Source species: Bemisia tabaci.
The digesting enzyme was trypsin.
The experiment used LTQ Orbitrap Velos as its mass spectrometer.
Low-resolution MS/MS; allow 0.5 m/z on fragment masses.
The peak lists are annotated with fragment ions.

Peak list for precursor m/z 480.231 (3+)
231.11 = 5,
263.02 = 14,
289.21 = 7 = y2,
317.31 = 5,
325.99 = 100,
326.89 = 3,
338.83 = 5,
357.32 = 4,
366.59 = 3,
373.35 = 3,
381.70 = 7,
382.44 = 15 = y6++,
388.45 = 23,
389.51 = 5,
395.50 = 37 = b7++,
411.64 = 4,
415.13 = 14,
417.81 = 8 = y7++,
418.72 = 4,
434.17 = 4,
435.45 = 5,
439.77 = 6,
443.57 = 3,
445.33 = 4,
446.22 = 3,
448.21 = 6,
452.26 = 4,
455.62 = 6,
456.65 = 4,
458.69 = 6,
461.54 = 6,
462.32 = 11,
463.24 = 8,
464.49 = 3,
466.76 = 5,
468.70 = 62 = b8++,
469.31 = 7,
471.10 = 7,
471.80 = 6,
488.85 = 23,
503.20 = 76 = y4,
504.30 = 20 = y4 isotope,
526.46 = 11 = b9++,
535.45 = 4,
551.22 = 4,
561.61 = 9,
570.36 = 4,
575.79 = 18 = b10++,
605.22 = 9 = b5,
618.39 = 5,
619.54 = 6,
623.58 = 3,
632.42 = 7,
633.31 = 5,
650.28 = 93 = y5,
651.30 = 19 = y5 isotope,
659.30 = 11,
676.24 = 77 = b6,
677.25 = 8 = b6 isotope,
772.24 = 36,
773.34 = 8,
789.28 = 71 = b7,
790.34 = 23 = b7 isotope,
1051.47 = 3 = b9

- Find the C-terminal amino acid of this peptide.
  Arginine, i.e. R.

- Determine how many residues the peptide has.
  The peptide is 12 residues long.

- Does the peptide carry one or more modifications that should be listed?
  Yes. Modification entry: methylthio (MMTS) blocking on C5.

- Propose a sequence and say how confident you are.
    LDNLC[Methylthio]AIFDVNR (0.99)

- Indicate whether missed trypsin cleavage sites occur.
  No, none.

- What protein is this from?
  transketolase (BEMITA_LOCUS270, A0A9N9ZYM0), residues 222 to 233.

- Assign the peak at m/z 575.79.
  m/z 575.79 is assigned as b10++, that is, the first 10 residues (LDNLCAIFDV), charge 2+.